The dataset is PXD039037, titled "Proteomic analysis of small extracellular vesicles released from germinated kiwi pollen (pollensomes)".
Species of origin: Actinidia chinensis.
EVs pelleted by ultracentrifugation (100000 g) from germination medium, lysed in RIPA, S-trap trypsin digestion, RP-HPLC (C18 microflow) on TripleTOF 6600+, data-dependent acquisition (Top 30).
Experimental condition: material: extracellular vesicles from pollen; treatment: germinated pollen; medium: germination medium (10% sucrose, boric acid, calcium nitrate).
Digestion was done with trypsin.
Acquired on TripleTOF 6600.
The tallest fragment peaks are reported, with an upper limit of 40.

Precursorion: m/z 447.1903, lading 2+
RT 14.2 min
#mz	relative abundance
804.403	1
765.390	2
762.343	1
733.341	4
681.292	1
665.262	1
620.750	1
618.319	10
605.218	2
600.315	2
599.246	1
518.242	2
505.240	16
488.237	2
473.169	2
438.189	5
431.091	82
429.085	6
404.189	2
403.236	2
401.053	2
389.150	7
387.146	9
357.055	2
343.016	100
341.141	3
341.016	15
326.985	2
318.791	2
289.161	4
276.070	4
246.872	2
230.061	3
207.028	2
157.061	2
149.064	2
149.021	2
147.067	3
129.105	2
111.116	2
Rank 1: C[Carbamidomethyl]DLTDNR - 99%
PTMs: carbamidomethylation on C1
Theoretical neutral mass: 892.3709 Da
Mass error: -5.4 ppm
Bond coverage: 5 of 6
Protein: Ras-related protein like (CEY00_Acc27904, A0A2R6PLT6)
Residues: 123-129
Protein's organism: Actinidia chinensis
Observed mass: 892.366 Da
Order taken from the database: N6-R7
Matched peaks:
* 505.240 = y4
* 618.319 = y5
* 389.150 = b3
* 438.189 = precursor-H2O 2+
* 733.341 = y6
* 289.161 = y2
* 276.070 = b2
* 404.189 = y3
* 605.218 = b5
* 600.315 = y5-H2O